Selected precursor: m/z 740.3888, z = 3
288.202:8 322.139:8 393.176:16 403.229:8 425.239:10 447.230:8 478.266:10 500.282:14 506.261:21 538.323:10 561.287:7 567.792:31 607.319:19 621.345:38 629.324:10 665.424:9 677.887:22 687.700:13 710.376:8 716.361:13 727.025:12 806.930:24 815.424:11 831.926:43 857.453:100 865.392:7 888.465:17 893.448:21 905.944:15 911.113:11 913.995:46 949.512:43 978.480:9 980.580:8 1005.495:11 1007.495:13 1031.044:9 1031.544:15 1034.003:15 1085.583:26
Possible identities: {"TGYAITEEIRPETLQ[+0.9840]EIVR": "80%"}
Peak annotations:
* 322.139 = b3
* 393.176 = b4
* 478.266 = a5
* 506.261 = b5
* 567.792 = b10^2+
* 621.345 = y10^2+
* 677.887 = y11^2+
* 687.700 = y17^3+
* 806.930 = y13^2+
* 857.453 = y14^2+
* 865.392 = b8
* 913.995 = y15^2+
* 949.512 = y16^2+
* 978.480 = b9
* 1031.044 = y17^2+
* 1031.544 = y17^2+ isotope
* 1085.583 = y9

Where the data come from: The proteins had been digested by trypsin. Mass spectrometer: LTQ Orbitrap Velos. Fragmentation method: CID.